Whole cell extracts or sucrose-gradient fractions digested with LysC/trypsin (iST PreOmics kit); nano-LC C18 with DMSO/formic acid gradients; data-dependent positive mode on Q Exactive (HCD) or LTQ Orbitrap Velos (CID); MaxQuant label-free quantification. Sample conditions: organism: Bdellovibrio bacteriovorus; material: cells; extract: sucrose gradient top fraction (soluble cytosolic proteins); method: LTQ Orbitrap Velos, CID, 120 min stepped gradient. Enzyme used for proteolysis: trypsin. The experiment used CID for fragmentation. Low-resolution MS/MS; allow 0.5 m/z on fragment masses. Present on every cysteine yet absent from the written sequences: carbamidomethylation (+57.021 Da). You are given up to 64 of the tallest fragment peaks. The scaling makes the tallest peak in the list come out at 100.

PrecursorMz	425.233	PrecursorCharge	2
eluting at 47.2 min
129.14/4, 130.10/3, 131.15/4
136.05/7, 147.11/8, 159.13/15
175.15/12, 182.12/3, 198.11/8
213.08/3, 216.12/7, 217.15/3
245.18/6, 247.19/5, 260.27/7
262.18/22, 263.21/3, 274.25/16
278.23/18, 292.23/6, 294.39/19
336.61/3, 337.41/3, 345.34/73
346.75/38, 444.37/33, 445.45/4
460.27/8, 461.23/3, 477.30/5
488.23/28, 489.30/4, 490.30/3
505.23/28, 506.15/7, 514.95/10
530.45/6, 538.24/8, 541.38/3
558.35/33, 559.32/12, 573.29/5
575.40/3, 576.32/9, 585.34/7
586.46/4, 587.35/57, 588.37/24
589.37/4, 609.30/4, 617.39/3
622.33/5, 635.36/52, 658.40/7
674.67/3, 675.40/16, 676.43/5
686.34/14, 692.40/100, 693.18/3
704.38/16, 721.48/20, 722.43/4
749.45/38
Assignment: GAYNVAVR
Conf.: high, 99%
Modified residues: none; Formula: C37H60N12O11; Share of listed intensity explained: 38%; Backbone bonds with an ion: 6 of 7; Organism: Bdellovibrio bacteriovorus; Precursor neutral mass: 848.451 Da; Residues whose order the peaks leave open: G1-A2
Interpreted peaks: 129.14 = b2 | 136.05 = imm Y | 175.15 = y1 | 274.25 = y2 | 292.23 = b3 | 345.34 = y3 | 444.37 = y4 | 445.45 = y4 iso1 | 477.30 = a5 | 488.23 = b5-NH3 | 489.30 = b5-NH3 iso1 | 505.23 = b5 | 506.15 = b5 iso1 | 541.38 = y5-NH3 | 558.35 = y5 | 576.32 = b6 | 658.40 = b7-NH3 | 675.40 = b7 | 676.43 = b7 iso1 | 704.38 = y6-NH3 | 721.48 = y6 | 722.43 = y6 iso1